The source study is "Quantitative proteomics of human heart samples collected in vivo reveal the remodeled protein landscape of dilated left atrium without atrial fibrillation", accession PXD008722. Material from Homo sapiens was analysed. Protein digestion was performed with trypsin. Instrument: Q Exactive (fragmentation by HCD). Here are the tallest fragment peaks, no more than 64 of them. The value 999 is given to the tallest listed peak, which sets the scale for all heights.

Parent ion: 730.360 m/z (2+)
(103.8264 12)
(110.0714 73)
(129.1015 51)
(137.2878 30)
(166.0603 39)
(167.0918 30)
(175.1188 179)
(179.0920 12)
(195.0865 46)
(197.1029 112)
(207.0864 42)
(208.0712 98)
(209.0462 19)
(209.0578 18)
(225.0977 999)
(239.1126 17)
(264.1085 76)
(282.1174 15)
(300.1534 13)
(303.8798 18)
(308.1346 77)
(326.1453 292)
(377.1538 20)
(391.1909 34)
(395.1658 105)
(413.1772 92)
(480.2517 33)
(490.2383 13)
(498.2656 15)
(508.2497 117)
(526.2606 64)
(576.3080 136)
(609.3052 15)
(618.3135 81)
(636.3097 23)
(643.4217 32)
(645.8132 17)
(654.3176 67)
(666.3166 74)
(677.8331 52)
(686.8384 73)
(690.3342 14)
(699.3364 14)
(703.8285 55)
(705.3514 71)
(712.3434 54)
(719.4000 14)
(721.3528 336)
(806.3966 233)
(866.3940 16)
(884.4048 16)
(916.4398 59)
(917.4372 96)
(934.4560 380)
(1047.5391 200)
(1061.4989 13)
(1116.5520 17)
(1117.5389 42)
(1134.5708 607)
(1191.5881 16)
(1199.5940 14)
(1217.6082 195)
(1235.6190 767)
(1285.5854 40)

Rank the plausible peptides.
SHTSIQTEGKTDR 0.99

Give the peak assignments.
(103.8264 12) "unassigned"
(110.0714 73) "imm H"
(129.1015 51) "unassigned"
(137.2878 30) "unassigned"
(166.0603 39) "unassigned"
(167.0918 30) "unassigned"
(175.1188 179) "y1"
(179.0920 12) "unassigned"
(195.0865 46) "unassigned"
(197.1029 112) "a2"
(207.0864 42) "b2-H2O"
(208.0712 98) "unassigned"
(209.0462 19) "unassigned"
(209.0578 18) "unassigned"
(225.0977 999) "b2"
(239.1126 17) "int(HT)"
(264.1085 76) "unassigned"
(282.1174 15) "unassigned"
(300.1534 13) "unassigned"
(303.8798 18) "unassigned"
(308.1346 77) "b3-H2O"
(326.1453 292) "b3"
(377.1538 20) "unassigned"
(391.1909 34) "y3"
(395.1658 105) "b4-H2O"
(413.1772 92) "b4"
(480.2517 33) "unassigned"
(490.2383 13) "unassigned"
(498.2656 15) "a5"
(508.2497 117) "b5-H2O"
(526.2606 64) "b5"
(576.3080 136) "y5"
(609.3052 15) "y11-H2O 2+"
(618.3135 81) "y11 2+"
(636.3097 23) "b6-H2O"
(643.4217 32) "unassigned"
(645.8132 17) "unassigned"
(654.3176 67) "b6"
(666.3166 74) "unassigned"
(677.8331 52) "y12-H2O 2+"
(686.8384 73) "y12 2+"
(690.3342 14) "unassigned"
(699.3364 14) "unassigned"
(703.8285 55) "unassigned"
(705.3514 71) "y6"
(712.3434 54) "unassigned"
(719.4000 14) "unassigned"
(721.3528 336) "prec-H2O 2+"
(806.3966 233) "y7"
(866.3940 16) "b8-H2O"
(884.4048 16) "b8"
(916.4398 59) "y8-H2O"
(917.4372 96) "y8-NH3"
(934.4560 380) "y8"
(1047.5391 200) "y9"
(1061.4989 13) "unassigned"
(1116.5520 17) "y10-H2O"
(1117.5389 42) "y10-NH3"
(1134.5708 607) "y10"
(1191.5881 16) "unassigned"
(1199.5940 14) "unassigned"
(1217.6082 195) "y11-H2O"
(1235.6190 767) "y11"
(1285.5854 40) "unassigned"

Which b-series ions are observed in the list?
b2, b3, b4, b5, b6 and b8.

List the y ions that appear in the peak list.
y1, y3, y5, y6, y7, y8, y9, y10, y11 and y12.

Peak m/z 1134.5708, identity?
At m/z 1134.5708: y10, corresponding to the last 10 residues (SIQTEGKTDR), charge 1+.